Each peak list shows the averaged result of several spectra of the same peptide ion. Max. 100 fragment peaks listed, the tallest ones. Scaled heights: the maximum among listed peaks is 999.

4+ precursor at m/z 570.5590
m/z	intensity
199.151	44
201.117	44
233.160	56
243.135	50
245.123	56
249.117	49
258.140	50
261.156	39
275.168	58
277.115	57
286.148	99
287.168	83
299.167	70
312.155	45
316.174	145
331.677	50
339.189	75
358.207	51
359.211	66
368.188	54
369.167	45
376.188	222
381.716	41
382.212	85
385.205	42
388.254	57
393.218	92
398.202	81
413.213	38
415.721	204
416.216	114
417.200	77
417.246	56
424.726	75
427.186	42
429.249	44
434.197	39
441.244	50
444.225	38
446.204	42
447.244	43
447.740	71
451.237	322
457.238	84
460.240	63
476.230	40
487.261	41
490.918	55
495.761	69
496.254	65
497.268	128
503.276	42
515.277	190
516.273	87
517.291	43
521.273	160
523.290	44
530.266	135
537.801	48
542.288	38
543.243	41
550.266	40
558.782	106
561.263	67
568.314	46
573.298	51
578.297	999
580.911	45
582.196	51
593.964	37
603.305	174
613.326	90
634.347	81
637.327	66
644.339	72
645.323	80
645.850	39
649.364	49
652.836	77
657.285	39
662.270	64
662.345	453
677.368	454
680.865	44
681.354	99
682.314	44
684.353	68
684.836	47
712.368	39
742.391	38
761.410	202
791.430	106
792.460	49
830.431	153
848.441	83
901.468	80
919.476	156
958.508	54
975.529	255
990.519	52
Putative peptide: KGETVFVSAASGAVGQLVGQFAR
ID confidence: 99%
PTMs: none
Monoisotopic mass: 2278.2070 Da
Matched intensity: 66%
Order taken from the database: K1-T4, S11-A13, Q16-L17, F21-R23
Fragment annotation:
201.12 internal TV
258.14 b5^2
287.17 a3
299.17 internal GQL
331.68 b6^2
339.19 y6^2
376.19 y3-17
393.22 y3
398.20 b4-18
415.72 b8-18^2
416.22 b4
424.73 b8^2
451.24 b9-18^2
460.24 b9^2
495.76 b10^2
496.25 b10^2 13C
497.27 b5-18
515.28 b5
516.27 b5 13C
521.27 y4
530.27 b11-18^2
537.80 y10^2
558.78 b12-18^2
561.26 y5-17
578.30 y5
603.31 b13^2
634.35 a6
644.34 b6-18
645.32 b6-17
652.84 b14^2
662.35 b6
677.37 y6
680.87 y14^2
681.35 b15^2
761.41 b7
830.43 b8-18
848.44 b8
901.47 b9-18
919.48 b9
958.51 y9-17
975.53 y9
990.52 b10

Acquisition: Material from Zea mays was analysed. Peptides were fragmented with CID.